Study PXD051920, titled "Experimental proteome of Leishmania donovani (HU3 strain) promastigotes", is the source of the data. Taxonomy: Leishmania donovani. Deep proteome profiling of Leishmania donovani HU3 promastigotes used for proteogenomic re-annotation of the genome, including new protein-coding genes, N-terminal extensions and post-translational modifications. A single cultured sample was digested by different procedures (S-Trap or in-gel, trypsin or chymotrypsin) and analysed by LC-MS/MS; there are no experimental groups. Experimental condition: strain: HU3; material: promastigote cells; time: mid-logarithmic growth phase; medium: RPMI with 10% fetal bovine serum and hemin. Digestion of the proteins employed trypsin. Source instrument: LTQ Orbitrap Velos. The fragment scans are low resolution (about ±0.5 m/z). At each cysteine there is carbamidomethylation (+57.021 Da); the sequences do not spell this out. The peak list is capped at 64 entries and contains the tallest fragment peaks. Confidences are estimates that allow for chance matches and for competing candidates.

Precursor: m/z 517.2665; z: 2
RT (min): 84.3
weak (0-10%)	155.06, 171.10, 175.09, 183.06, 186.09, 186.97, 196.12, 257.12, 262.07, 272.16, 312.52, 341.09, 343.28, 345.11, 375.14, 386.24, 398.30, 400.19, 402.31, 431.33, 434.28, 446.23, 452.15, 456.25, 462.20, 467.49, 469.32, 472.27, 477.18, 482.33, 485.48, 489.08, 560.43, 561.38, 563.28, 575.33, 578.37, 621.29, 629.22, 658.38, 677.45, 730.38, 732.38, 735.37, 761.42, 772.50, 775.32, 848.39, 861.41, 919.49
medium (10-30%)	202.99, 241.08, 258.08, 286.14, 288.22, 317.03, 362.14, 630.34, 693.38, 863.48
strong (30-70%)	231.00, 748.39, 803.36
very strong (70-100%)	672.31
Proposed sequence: VMMPLAESR
How sure: 0.99
Mods: none; Calculated monoisotopic mass: 1032.5096 Da; Matched intensity: 42%; Cleavages seen: 6 of 8
Fragment ions:
175.09 → y1
202.99 → a2
231.00 → b2
262.07 → y2
288.22 → y5++
362.14 → b3
462.20 → y4
575.33 → y5
672.31 → y6
803.36 → y7